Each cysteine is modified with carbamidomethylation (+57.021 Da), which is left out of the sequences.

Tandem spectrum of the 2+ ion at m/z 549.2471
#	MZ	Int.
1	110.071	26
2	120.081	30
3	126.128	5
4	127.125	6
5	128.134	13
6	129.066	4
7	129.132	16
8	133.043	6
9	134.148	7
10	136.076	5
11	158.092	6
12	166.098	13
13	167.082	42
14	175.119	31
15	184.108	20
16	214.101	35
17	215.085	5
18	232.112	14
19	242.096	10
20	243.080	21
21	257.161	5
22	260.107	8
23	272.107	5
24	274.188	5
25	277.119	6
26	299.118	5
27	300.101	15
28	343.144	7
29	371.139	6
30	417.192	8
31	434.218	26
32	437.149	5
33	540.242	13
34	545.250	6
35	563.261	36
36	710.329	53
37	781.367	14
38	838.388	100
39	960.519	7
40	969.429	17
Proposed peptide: QMGAFECVR, almost certain, 99%
Molecular formula: C45H72N14O14S2; Theoretical neutral mass: 1096.4794 Da; Error: +0.2 ppm; Share of listed intensity explained: 68%; Cleavages seen: 8 of 8; Species: Mus musculus; Precursor neutral mass: 1096.480 Da
Peak assignments: F immonium at 120.081 | internal GA at 129.066 | C(cam) immonium at 133.043 | y1-NH3 at 158.092 | y1 at 175.119 | a2 at 232.112 | b2-H2O at 242.096 | b2-NH3 at 243.080 | y2-NH3 at 257.161 | b2 at 260.107 | y2 at 274.188 | internal FE at 277.119 | b3-H2O at 299.118 | b3-NH3 at 300.101 | b4-NH3 at 371.139 | y3-NH3 at 417.192 | y3 at 434.218 | internal FEC at 437.149 | precursor-H2O^2+ at 540.242 | y4-H2O at 545.250 | y4 at 563.261 | y5 at 710.329 | y6 at 781.367 | y7 at 838.388 | y8 at 969.429

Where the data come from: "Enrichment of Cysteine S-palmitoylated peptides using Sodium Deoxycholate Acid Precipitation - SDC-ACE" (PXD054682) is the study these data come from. The study's record names Acyrthosiphon pisum and Mus musculus. Sample details: material: tissue membrane protein fraction (pooled TMT mix of six tissues); tmt channels: kidney, heart, brain, liver, brown adipose tissue, white adipose tissue (2 replicates each), tissue mixture; extract: SDC-ACE enriched de-palmitoylated peptides; method: TMTpro labelling, high pH RP fractionation, Orbitrap Exploris 480, HCD; fraction: high pH fraction 03. Proteolytic enzyme: trypsin. Fragmentation by HCD.